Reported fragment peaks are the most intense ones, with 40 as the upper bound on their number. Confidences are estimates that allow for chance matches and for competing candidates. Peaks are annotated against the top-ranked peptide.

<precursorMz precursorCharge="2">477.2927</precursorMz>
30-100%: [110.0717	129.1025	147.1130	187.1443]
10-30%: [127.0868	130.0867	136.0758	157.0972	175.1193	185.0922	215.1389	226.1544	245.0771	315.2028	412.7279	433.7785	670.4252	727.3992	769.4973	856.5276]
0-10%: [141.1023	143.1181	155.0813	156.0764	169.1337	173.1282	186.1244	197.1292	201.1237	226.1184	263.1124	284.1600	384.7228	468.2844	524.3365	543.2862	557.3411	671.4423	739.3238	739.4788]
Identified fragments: y1-H2O+ at 129.1025, y1-NH3+ at 130.0867, y1+ at 147.1130, a2+ at 157.0972, b2+ at 185.0922, y2-NH3+ at 201.1237, b3+ at 284.1600, y3+ at 315.2028, y8++ at 433.7785, precursor-H2O++ at 468.2844, y5+ at 557.3411, y6+ at 670.4252, y7+ at 769.4973
Best match: SPVINKPAK, confident
Mods: none
Precursor mass error: +0.3 ppm
Intensity explained: 44%
Backbone bonds with an ion: 6 of 8
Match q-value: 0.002
Protein match: Ribosome maturation protein SDO1 (SDO1, Q07953)
Taxon: Saccharomyces cerevisiae
Neutral mass: 952.571 Da
Order not fixed by the main ion series: N5-K6, P7-A8

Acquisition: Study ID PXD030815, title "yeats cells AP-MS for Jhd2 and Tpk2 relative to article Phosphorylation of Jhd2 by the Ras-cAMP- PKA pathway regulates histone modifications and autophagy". Sample origin: Saccharomyces cerevisiae. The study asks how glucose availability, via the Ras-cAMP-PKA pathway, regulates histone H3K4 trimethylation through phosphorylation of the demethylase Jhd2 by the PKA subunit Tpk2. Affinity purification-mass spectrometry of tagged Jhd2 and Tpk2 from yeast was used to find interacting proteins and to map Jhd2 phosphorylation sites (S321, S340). The sample: material: affinity-purified protein complexes from cell lysate; medium: YPD rich medium; time: grown to OD600 1.0; extract: anti-FLAG or IgG bead affinity purification, on-bead trypsin digest. Digest: trypsin. Precursors were fragmented using HCD; instrument: Q Exactive HF.